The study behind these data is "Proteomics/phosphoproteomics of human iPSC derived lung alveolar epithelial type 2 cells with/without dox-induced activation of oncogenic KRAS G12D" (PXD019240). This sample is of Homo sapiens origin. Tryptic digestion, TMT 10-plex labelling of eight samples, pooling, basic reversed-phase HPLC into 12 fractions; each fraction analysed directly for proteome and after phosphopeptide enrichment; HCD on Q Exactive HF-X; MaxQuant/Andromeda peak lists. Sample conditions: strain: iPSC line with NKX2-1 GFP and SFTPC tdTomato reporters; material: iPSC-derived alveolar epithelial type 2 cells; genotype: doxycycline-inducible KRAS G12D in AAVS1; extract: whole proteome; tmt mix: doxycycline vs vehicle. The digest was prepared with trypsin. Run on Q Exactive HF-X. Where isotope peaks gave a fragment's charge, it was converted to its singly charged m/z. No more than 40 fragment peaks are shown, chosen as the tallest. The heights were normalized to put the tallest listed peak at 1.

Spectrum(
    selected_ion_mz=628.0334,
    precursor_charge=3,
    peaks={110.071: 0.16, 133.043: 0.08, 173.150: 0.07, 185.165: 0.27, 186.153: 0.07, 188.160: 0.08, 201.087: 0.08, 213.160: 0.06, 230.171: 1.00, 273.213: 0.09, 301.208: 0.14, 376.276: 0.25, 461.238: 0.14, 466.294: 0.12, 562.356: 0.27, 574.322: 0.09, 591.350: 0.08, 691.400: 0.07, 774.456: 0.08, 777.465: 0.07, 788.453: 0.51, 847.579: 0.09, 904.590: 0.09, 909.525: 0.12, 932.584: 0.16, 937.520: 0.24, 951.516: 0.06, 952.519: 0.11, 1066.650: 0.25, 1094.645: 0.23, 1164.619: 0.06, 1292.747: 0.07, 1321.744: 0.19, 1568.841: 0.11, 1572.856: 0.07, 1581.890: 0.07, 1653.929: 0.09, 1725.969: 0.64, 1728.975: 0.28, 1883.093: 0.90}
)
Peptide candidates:
- (+229.16)-AC(+57.02)LK(+229.16)YPEWK(+229.16), probability 99%
PTMs: a TMT 6/10/11-plex tag on the N-terminus, carbamidomethylation on C2, a TMT 6/10/11-plex tag on K4 and a TMT 6/10/11-plex tag on K9
Formula: C80[13C]12H143N16[15N]3O20S
Precursor error: -0.4 ppm
Matched intensity: 44%
Organism: Homo sapiens
Neutral mass: 1881.078 Da
Fragment assignments: C(cam) immonium at 133.043, cleaved tag at 230.171, a1 at 273.213, b1 at 301.208, y1 at 376.276, b2 at 461.238, b4^2 at 466.294, y2 at 562.356, b3 at 574.322, y3 at 691.400, y4 at 788.453, y5 at 951.516, a5 at 1066.650, b5 at 1094.645, y8 at 1581.890